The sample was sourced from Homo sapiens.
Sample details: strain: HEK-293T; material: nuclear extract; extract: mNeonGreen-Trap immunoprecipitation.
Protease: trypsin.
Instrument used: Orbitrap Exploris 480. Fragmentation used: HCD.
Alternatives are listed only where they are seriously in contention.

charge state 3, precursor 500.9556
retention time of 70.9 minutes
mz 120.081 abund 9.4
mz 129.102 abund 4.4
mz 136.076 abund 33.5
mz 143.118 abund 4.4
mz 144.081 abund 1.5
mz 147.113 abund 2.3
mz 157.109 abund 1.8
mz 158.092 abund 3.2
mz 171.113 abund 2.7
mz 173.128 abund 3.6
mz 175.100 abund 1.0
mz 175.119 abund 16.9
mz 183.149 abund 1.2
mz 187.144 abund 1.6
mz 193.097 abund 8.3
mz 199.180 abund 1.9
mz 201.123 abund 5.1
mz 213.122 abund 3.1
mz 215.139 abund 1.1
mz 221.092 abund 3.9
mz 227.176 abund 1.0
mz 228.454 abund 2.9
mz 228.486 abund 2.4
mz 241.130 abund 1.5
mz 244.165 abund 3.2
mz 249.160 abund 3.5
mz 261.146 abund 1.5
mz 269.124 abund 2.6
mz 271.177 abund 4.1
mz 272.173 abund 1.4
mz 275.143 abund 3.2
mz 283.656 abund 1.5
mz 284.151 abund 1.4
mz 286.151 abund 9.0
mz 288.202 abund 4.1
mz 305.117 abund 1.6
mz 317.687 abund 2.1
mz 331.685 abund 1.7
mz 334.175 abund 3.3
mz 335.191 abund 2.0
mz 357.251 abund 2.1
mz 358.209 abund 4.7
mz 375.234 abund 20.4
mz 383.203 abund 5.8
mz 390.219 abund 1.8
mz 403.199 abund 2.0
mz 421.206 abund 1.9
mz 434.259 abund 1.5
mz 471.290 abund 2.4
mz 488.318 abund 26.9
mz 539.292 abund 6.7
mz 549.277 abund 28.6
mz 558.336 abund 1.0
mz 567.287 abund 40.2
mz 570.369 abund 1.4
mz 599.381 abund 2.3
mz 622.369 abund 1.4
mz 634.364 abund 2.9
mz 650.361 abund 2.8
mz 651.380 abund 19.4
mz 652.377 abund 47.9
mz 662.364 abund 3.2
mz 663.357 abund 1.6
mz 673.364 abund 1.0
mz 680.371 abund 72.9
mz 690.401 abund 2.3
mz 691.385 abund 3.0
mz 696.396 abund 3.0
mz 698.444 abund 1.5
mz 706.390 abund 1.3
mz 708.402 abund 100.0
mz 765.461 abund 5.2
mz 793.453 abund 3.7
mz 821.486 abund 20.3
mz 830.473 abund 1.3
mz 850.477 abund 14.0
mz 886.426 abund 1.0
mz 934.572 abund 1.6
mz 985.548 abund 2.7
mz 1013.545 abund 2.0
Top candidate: REPPSLLGYLSLR
P(correct): 0.99
Molecular formula: C68H113N19O19
Matched intensity: 87%
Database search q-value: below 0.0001
From protein: Zinc finger protein 219 (ZNF219, Q9P2Y4)
Location: 373-385
Taxon: Homo sapiens
Precursor neutral mass: 1499.845 Da
Order not fixed by the main ion series: R1-E2, P4-S5
Matched peaks:
136.076  Imm-Y
143.118  internal LG-CO
157.109  y(1)-H2O
158.092  y(1)-NH3
171.113  internal LG
173.128  internal SL-CO
175.119  y(1)
193.097  internal GY-CO
199.180  internal LL-CO
201.123  internal SL
221.092  internal GY
227.176  internal LL
269.124  b(2)-NH3
271.177  y(2)-NH3
275.143  b(5)-H2O 2+
284.151  b(5) 2+
286.151  b(2)
288.202  y(2)
331.685  b(6)-H2O 2+
334.175  internal LGY
358.209  y(3)-NH3
375.234  y(3)
383.203  b(3)
421.206  internal GYLS
471.290  y(4)-NH3
488.318  y(4)
539.292  a(5)
549.277  b(5)-H2O
567.287  b(5)
651.380  y(5)
652.377  a(6)
662.364  b(6)-H2O
680.371  b(6)
708.402  y(6)
765.461  a(7)
793.453  b(7)
821.486  y(7)
850.477  b(8)
934.572  y(8)
985.548  a(9)
1013.545  b(9)